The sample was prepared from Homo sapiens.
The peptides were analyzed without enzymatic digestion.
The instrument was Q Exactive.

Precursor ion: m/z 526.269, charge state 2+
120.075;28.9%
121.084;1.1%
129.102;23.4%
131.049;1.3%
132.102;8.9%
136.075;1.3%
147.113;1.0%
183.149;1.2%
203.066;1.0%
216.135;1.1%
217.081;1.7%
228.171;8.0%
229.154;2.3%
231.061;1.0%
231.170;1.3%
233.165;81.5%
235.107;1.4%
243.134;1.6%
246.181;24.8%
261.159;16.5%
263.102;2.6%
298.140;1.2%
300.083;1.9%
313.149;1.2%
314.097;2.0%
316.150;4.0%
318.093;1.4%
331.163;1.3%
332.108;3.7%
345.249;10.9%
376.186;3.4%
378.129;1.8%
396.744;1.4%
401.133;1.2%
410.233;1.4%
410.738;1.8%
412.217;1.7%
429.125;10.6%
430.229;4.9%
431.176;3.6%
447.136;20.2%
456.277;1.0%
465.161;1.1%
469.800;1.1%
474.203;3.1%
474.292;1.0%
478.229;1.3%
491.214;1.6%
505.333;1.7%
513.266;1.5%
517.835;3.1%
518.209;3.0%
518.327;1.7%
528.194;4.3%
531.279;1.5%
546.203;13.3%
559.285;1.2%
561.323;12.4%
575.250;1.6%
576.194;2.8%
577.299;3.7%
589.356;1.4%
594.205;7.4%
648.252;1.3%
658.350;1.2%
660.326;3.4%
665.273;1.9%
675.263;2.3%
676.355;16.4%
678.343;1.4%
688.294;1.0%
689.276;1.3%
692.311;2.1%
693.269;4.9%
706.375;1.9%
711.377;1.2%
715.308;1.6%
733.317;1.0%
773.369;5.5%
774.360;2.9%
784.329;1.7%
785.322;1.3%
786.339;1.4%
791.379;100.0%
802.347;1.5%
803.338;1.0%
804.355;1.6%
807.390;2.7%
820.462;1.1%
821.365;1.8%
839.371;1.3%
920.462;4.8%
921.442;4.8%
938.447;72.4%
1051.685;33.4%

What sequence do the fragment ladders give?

Precursor m/z = 526.269, charge = 2+, neutral mass = 1050.523 Da.

y fragments, read from the C-terminus, starting with one water and one proton (19.018):
y2 246.181: +227.163 = a gap that could be K + V
y3 345.249: +99.068 = V
y4 474.292: +129.043 = E
y5 561.323: +87.031 = S
y6 676.355: +115.032 = D
y7 791.379: +115.024 = D
y8 938.447: +147.068 = F
Final y -> MH+: 113.08 = L/I

From a start of one proton (1.007), the b ions read from the N-terminal end:
b2 261.159: +260.152 = a gap that could be F + L/I
b3 376.186: +115.027 = D
b4 491.214: +115.028 = D

The steps fix LFDDSEV<227.163>, where a mass stands for residues that they leave open. Mass does not tell L from I, so L stands for either.

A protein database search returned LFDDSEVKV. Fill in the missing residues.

The gap of 227.163 is KV, calculated 227.163.
The whole peptide comes to 1050.523 Da, against 1050.523 measured.

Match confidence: near certain
Fragment matches: 246.181 = y2, 345.249 = y3, 474.292 = y4, 561.323 = y5, 676.355 = y6, 791.379 = y7, 938.447 = y8, 261.159 = b2, 376.186 = b3, 491.214 = b4, 228.171 = y2-H2O, 229.154 = y2-NH3, 456.277 = y4-H2O, 773.369 = y7-H2O, 689.276 = b6-H2O, 233.165 = a2, 203.066 = internal-DS, 217.081 = internal-SE, 231.061 = internal-DD, 235.107 = internal-FD-CO, 263.102 = internal-FD, 298.140 = internal-SEV-H2O, 300.083 = internal-DDS-H2O, 314.097 = internal-DSE-H2O, 316.150 = internal-SEV, 318.093 = internal-DDS, 332.108 = internal-DSE, 378.129 = internal-FDD, 431.176 = internal-DSEV, 447.136 = internal-DDSE, 465.161 = internal-FDDS